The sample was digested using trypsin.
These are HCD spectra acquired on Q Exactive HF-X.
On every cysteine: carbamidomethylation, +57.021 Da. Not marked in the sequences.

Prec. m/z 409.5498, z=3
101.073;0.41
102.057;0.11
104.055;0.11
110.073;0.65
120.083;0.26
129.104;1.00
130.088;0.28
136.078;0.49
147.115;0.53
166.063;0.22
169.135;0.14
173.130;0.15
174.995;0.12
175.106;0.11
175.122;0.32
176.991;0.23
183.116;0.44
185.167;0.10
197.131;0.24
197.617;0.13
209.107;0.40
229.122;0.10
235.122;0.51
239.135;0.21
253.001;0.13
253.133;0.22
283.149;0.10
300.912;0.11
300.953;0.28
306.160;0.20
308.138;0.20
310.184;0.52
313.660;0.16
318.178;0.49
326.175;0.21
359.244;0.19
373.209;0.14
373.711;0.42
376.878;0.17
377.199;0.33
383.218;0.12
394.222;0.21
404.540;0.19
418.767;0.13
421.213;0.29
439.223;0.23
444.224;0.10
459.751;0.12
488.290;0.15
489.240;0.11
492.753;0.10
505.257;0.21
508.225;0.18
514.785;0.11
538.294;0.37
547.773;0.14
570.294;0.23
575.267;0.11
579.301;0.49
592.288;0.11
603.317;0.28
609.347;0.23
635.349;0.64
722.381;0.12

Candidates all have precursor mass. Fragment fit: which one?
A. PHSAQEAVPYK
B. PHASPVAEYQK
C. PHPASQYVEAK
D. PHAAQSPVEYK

Candidate D. b and y ions matched: 2 for A, 3 for B, 2 for C and 12 for D.

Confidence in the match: 0.99
Peak labels: y1-H2O at 129.104 | H immonium at 110.073 | y5 at 635.349 | y1 at 147.115 | y2 at 310.184 | b2 at 235.122 | y5²⁺ at 318.178 | Y immonium at 136.078 | Q immonium at 101.073 | y4 at 538.294 | b4 at 377.199 | y3-H2O at 421.213 | y1-NH3 at 130.088 | y3 at 439.223 | b5²⁺ at 253.133 | internal-PVE at 326.175 | b5 at 505.257 | b3 at 306.160 | y6 at 722.381 | b6-NH3 at 575.267 | E immonium at 102.057 | internal-PVEY at 489.240 | b6 at 592.288